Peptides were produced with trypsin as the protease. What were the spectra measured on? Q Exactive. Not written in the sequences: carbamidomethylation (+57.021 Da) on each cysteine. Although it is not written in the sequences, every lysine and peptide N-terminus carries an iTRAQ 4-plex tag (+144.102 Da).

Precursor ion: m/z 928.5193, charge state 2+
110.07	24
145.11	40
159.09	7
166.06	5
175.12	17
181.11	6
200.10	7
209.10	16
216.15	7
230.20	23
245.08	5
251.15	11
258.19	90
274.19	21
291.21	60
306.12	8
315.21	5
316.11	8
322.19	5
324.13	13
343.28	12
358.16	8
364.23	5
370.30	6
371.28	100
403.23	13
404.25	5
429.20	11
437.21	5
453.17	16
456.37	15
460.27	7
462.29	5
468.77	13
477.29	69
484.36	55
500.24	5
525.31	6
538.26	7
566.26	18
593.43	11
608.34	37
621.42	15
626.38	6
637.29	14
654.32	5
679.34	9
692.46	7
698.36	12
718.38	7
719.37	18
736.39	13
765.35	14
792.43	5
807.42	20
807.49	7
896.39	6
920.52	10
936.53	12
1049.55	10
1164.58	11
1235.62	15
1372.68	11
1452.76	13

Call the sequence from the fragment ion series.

From precursor m/z 928.5193 and charge 2+, the neutral mass comes to 1855.024 Da.

y series, reading in from the C-terminus, initial value water plus a proton (19.018):
y1 291.21: +272.19 = K(+144.10)
y2 477.29: +186.08 = W
y3 608.34: +131.05 = M
y4 736.39: +128.05 = Q
y6 920.52: +184.13 = a gap (could be A + L/I, in either order)
y7 1049.55: +129.03 = E
y8 1164.58: +115.03 = D
y9 1235.62: +71.04 = A
y10 1372.68: +137.06 = H
The last y ion falls 483.35 short of MH+, which corresponds to residues not identified by this step

b-ion series, N-terminus onward, starting at 1.007 (a proton):
b1 258.19: +257.18 = L/I with the terminal +144.10
b2 371.28: +113.09 = L/I
b3 484.36: +113.08 = L/I
b4 621.42: +137.06 = H
b5 692.46: +71.04 = A
b7 936.53: +244.07 = a gap (could be D + E, or M(+15.99) + P, in either order)

These singly charged ions give only part of the sequence: LLLHADE(184.13 Da)QMWK. L is written for L/I.

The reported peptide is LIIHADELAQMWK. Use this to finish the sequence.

The gap of 184.13 is LA, calculated 184.121.
Whole peptide: calculated 1855.027 Da, measured 1855.024.

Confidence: 0.99
Labelled peaks: 110.07 -> imm(H) | 145.11 -> tag ion | 159.09 -> imm(W) | 181.11 -> int. HA-28 | 200.10 -> int. AQ | 209.10 -> int. HA | 230.20 -> a1 | 245.08 -> int. DE | 251.15 -> int. IH | 258.19 -> b1 | 274.19 -> y1-17 | 291.21 -> y1 | 316.11 -> int. ADE | 322.19 -> int. IHA | 324.13 -> int. HAD | 343.28 -> a2 | 358.16 -> int. DEL | 364.23 -> int. IIH | 371.28 -> b2 | 404.25 -> b6(2+) | 429.20 -> int. ADEL | 437.21 -> int. IHAD | 453.17 -> int. HADE | 456.37 -> a3 | 460.27 -> y2-17 | 468.77 -> b7(2+) | 477.29 -> y2 | 484.36 -> b3 | 525.31 -> b8(2+) | 593.43 -> a4 | 608.34 -> y3 | 621.42 -> b4 | 692.46 -> b5 | 718.38 -> y4-18 | 719.37 -> y4-17 | 736.39 -> y4 | 920.52 -> y6 | 936.53 -> b7 | 1049.55 -> y7 | 1164.58 -> y8 | 1235.62 -> y9 | 1372.68 -> y10